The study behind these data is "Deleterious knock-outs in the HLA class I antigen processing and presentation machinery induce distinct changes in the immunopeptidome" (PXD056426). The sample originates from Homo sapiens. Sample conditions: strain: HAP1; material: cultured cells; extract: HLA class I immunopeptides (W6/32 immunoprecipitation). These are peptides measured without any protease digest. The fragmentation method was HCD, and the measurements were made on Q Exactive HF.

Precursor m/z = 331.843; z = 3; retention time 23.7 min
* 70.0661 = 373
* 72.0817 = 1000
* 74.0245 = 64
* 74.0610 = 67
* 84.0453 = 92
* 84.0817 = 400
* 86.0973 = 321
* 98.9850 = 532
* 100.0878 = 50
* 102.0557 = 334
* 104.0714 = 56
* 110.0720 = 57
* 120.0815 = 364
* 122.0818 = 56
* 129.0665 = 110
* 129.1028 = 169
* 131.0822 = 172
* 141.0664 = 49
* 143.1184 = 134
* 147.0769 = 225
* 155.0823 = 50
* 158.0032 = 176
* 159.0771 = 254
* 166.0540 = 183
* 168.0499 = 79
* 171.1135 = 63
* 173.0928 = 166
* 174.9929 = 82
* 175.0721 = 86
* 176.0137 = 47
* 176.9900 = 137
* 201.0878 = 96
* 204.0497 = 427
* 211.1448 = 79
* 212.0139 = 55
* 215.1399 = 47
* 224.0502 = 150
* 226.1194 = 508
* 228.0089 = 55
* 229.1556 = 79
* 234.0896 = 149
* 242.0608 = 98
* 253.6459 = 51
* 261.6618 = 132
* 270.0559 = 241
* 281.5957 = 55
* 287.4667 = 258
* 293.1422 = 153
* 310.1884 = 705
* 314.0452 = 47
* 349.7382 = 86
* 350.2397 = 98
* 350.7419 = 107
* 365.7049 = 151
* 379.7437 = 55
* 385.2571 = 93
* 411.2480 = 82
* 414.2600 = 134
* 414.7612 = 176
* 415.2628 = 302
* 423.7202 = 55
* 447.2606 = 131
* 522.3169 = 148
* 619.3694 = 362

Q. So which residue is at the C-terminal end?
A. L/I = leucine or isoleucine.

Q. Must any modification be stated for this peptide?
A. Nope.

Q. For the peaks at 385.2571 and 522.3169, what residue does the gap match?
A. Gap 137.0598: histidine (H), residue mass 137.0589.

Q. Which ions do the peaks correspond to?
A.
ion	m/z
y2 +PL	229.16
y3 +R	385.26
y4 +H	522.32
y4++	261.66
y5 +P	619.37
y5++	310.19
b2 +SS	175.07
y2-H2O	211.14
y6-H2O++	365.70
a2	147.08
Imm-P	70.07
Imm-E-H2O	84.05
Imm-L/I	86.10
Imm-E	102.06
Imm-H	110.07

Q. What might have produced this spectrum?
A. SSAEPHRPL - high

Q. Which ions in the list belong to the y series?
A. y2, y3, y4 and y5.

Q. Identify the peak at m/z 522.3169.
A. The signal at m/z 522.3169 is annotated y4: the last 4 residues (HRPL), charge 1+.

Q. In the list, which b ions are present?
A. b2.